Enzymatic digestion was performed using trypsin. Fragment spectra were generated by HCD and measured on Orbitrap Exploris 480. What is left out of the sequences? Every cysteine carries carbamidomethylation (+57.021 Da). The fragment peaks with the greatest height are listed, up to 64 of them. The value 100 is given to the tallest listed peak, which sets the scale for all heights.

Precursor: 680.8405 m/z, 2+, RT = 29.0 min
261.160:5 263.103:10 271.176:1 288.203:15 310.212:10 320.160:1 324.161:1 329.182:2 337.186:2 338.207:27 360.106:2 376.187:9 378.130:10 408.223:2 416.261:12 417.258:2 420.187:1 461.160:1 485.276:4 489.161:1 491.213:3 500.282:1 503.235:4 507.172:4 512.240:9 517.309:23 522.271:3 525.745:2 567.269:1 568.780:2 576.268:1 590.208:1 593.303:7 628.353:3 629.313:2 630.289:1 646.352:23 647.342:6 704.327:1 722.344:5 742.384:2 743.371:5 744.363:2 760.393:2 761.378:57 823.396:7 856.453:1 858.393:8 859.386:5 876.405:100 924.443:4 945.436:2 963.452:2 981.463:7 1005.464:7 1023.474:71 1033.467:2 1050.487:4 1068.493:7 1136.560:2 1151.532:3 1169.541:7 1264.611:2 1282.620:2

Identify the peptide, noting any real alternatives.
* [Gln->pyro-Glu]-QIIFDDETQIR | 0.99

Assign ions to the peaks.
261.160 = IF internal, 263.103 = FD internal, 271.176 = y2-NH3, 288.203 = y2, 310.212 = a3, 338.207 = b3, 360.106 = DDE internal, 376.187 = IFD internal, 378.130 = FDD internal, 416.261 = y3, 485.276 = b4, 491.213 = IFDD internal, 500.282 = y4-NH3, 503.235 = y8-H2O++, 507.172 = FDDE internal, 512.240 = y8++, 517.309 = y4, 568.780 = y9++, 646.352 = y5, 743.371 = y6-H2O, 761.378 = y6, 858.393 = y7-H2O, 859.386 = y7-NH3, 876.405 = y7, 1005.464 = y8-H2O, 1023.474 = y8, 1136.560 = y9, 1169.541 = b10-NH3

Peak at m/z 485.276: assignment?
The m/z 485.276 peak is b4, meaning the first 4 residues (QIIF), charge 1+.

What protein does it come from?
diguanylate cyclase (HNV28_36875, A0A7Y4IR32), residues 473 to 483 (other genes whose proteins hold it: 1).